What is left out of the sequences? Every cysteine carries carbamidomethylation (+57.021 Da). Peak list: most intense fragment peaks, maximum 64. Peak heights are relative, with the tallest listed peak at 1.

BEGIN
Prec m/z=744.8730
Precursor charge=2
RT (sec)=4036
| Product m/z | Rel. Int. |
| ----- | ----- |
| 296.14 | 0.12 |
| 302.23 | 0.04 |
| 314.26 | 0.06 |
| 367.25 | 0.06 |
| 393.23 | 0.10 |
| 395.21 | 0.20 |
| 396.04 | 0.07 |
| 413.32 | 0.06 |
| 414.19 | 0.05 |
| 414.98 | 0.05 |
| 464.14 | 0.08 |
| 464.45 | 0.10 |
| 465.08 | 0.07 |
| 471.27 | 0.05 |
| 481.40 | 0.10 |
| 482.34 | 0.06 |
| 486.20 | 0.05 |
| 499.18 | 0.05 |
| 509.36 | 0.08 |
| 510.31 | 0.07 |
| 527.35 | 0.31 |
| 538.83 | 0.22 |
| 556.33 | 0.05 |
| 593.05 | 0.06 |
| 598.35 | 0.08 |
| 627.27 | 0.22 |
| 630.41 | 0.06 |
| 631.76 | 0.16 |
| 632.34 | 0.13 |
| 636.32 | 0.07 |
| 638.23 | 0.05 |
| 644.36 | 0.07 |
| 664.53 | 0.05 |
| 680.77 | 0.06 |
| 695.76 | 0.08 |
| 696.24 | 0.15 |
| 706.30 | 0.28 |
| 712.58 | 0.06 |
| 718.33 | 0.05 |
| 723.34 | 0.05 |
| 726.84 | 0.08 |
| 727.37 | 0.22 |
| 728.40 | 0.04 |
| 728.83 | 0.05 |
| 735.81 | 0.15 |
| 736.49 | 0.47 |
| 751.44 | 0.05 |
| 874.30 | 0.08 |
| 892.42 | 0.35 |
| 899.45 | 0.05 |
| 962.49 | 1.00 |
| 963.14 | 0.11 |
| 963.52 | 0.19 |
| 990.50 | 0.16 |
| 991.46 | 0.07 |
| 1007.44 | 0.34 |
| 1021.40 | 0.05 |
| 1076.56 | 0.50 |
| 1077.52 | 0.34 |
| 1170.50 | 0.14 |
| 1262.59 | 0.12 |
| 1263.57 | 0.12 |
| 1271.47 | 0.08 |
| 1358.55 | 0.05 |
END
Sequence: LISVNPNSAEASMR (prob. 99%)
Chemical formula: C61H105N19O22S; Explained intensity: 42%; Bond coverage: 7 of 13; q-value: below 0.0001; Stretches of unproven order: P6-N7, S8-E10, S12-R14
Ions assigned:
393.23	y3 +SMR
464.45	y4 +A
751.44	y7 +SAE
962.49	y9 +PN
1076.56	y10 +N
538.83	y10^2
1262.59	y12 +SV
631.76	y12^2
314.26	b3 +LIS
413.32	b4 +V
527.35	b5 +N
296.14	b3-H2O
395.21	b4-H2O
509.36	b5-H2O
735.81	precursor-H2O^2
396.04	b4-H2O isotope
1077.52	y10 isotope

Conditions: The sample material stems from Prymnesium parvum. The sample: strain: 12B1; material: lyophilized cell pellet; extract: tryptic peptides (urea/SDS lysate). The peptides result from digestion with trypsin. Acquisition: CID on Orbitrap Fusion. Low-resolution MS/MS; allow 0.5 m/z on fragment masses.